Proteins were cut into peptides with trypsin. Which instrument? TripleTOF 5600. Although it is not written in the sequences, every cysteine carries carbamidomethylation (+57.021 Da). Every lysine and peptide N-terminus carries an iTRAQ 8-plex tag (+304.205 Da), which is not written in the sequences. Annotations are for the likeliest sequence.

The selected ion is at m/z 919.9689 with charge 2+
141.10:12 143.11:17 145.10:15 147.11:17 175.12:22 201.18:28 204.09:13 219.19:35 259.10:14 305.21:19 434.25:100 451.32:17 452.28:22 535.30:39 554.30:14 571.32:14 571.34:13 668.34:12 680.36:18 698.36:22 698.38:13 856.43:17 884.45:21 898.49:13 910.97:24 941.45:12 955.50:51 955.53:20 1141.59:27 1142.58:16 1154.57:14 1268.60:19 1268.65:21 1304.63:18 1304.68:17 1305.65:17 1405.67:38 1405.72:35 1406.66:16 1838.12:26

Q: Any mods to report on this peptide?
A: No.

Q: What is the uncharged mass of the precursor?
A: 1837.923 Da; that is (m/z − 1.00728) times 2.

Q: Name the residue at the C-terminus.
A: Arginine [R].

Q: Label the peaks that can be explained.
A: 175.12 y_1 +R; 571.32 y_5; 898.49 y_8 +NVN; 955.50 y_9 +G; 1141.59 y_10 +W; 1304.63 y_11 +Y; 1405.67 y_12 +T; 434.25 b_1 +E; 535.30 b_2 +T; 698.36 b_3 +Y; 884.45 b_4 +W; 941.45 b_5 +G; 1154.57 b_7 +NV; 1268.60 b_8 +N; 554.30 y_5-NH3; 668.34 y_6-NH3; 680.36 b_3-H2O; 910.97 precursor-H2O 2+

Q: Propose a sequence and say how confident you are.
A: ETYWGNVNPIGER
Confidence: 0.99

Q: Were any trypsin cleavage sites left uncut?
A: None.

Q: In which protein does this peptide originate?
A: UDP-glucuronate decarboxylase (Ahy_B06g082082, A0A444YMX1), residues 244 to 256; it is shared, with other genes numbering 3.

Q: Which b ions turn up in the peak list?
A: b1, b2, b3, b4, b5, b7 and b8.